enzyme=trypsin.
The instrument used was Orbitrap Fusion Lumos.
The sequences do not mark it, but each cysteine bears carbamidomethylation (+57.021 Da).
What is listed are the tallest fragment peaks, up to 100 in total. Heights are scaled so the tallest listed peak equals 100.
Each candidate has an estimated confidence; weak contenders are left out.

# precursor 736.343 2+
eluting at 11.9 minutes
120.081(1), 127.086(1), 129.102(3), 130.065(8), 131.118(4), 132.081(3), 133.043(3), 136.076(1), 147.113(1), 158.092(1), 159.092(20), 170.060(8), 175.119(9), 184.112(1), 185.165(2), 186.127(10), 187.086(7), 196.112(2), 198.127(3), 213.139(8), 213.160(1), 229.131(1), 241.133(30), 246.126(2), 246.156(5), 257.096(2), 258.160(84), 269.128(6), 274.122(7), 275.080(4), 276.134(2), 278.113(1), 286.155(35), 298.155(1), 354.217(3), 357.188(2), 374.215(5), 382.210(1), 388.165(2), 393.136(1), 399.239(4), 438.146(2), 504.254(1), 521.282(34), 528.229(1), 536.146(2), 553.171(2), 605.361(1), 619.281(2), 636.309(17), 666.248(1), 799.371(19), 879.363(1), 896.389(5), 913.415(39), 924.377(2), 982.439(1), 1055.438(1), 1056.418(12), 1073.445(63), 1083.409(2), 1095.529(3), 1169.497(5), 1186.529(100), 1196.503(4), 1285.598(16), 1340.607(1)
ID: WVLCNYDFQAR (99%)
Modifications: only the fixed ones; Formula: C67H94N18O18S; Cleavages seen: 10 of 10; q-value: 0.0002; Neutral mass: 1470.671 Da; Order taken from the database: none
Matched peaks:
120.081	immonium F
133.043	immonium C(cam)
136.076	immonium Y
158.092	y_1-NH3
159.092	immonium W
175.119	y_1
185.165	internal VL-CO
213.160	internal VL
229.131	y_2-NH3
246.126	internal LC-CO
246.156	y_2
258.160	a_2
274.122	internal LC
275.080	internal CN
276.134	internal FQ
278.113	internal NY
286.155	b_2
357.188	y_3-NH3
374.215	y_3
388.165	internal LCN
399.239	b_3
438.146	internal CNY
504.254	y_4-NH3
521.282	y_4
553.171	internal CNYD
619.281	y_5-NH3
636.309	y_5
799.371	y_6
896.389	y_7-NH3
913.415	y_7
1055.438	y_8-H2O
1056.418	y_8-NH3
1073.445	y_8
1169.497	y_9-NH3
1186.529	y_9
1285.598	y_10